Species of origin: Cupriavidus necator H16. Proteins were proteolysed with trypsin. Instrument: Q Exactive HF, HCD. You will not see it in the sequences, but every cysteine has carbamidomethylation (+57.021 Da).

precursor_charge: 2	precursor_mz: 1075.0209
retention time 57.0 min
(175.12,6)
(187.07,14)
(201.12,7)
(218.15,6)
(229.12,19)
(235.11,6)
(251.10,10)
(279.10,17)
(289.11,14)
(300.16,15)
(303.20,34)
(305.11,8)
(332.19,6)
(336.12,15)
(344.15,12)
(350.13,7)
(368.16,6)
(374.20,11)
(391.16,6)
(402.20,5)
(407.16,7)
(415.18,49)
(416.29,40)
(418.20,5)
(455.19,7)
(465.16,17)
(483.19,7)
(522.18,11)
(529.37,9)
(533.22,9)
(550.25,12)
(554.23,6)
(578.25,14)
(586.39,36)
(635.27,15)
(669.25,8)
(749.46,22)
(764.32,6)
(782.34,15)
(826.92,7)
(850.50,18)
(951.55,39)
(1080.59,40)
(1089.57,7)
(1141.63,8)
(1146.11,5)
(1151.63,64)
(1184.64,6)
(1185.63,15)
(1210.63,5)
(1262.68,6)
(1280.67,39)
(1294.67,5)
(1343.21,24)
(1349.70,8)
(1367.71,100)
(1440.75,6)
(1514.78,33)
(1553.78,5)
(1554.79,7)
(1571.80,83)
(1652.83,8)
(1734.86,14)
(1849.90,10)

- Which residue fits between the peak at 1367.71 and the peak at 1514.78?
  A gap of 147.07 fits phenylalanine (F), residue mass 147.07.

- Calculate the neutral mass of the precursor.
  It comes to 2148.027 Da, via (m/z − 1.00728) × 2.

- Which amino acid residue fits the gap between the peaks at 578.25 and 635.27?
  The separation is 57.02, consistent with glycine (G) at residue mass 57.02.

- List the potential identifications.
  ADIDYGFSEAETTYGIIGVK
Match probability: 0.99

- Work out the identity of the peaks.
  y3 303.20
y4 416.29
y5 529.37
y6 586.39
y7 749.46
y8 850.50
y9 951.55
y10 1080.59
y11 1151.63
y12 1280.67
y13 1367.71
y14 1514.78
y15 1571.80
y16 1734.86
y17 1849.90
b2 187.07
b3 300.16
b4 415.18
b5 578.25
b6 635.27
b7 782.34
y13-H2O 1349.70
y15-H2O 1553.78
b7-H2O 764.32
a5 550.25
internal-DI-CO 201.12
internal-DI 229.12
internal-FS 235.11
internal-DY-CO 251.10
internal-DY 279.10
internal-DYG 336.12
internal-DID 344.15
internal-YGF 368.16
internal-YGFS 455.19
internal-DYGF 483.19
y15-H2O isotope 1554.79

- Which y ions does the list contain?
  y3, y4, y5, y6, y7, y8, y9, y10, y11, y12, y13, y14, y15, y16 and y17.

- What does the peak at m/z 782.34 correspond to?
  m/z 782.34 represents b7, namely the first 7 residues (ADIDYGF), charge 1+.

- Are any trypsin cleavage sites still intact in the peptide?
  Missed sites: 0.